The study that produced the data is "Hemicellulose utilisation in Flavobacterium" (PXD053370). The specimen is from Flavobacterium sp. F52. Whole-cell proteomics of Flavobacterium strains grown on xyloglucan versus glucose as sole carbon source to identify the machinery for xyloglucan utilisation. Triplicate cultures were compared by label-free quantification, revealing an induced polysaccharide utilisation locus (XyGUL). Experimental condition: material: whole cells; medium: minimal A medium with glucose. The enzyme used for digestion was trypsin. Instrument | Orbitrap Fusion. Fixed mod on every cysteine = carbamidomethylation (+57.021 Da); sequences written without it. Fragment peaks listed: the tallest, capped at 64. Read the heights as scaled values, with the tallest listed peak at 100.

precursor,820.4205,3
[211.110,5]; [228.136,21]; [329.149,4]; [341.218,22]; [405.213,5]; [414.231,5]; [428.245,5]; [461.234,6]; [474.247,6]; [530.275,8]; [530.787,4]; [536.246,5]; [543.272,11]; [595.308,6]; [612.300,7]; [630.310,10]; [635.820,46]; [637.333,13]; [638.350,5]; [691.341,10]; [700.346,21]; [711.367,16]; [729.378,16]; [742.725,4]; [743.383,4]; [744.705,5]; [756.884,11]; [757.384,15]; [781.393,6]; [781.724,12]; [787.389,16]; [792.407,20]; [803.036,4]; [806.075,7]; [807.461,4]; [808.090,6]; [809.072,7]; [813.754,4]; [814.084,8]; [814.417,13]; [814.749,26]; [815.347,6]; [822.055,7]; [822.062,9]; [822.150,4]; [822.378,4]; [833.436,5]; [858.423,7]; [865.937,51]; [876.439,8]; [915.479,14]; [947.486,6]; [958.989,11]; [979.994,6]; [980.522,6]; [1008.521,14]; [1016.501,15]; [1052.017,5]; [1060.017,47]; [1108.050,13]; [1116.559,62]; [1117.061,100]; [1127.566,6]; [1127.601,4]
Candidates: {"VQLSDSVFAIEPNN[Deamidated]HAVYLDVK": 0.75, "VQLSDSVFAIEPN[Deamidated]NHAVYLDVK": 0.20}
Too few site-determining ions to place the modification firmly.
Protein: Large ribosomal subunit protein uL4 (rplD, A0A444VWG9); Neutral mass: 2458.240 Da
Labelled peaks (top candidate): y20²⁺ 13C at 1117.06; y20²⁺ at 1116.56; y15²⁺ at 865.94; y19²⁺ at 1060.02; y11²⁺ at 635.82; p-NH3³⁺ at 814.75; b3 at 341.22; y12²⁺ at 700.35; b2 at 228.14; y14²⁺ at 792.41; b7 at 729.38; b7-H2O at 711.37; y18²⁺ at 1016.50; y13²⁺ 13C at 757.38; y16²⁺ at 915.48; p-H2O³⁺ at 814.42; y20-NH3²⁺ at 1108.05; b5 at 543.27; y17²⁺ at 958.99; y13²⁺ at 756.88; b6 at 630.31; y12-H2O²⁺ at 691.34; b8 at 876.44; y9²⁺ at 530.28; b6-H2O at 612.30; b8-H2O at 858.42; b9 at 947.49; b2-NH3 at 211.11; internal SVFA at 405.21; y20³⁺ at 744.71; b4 at 428.25; y7 at 807.46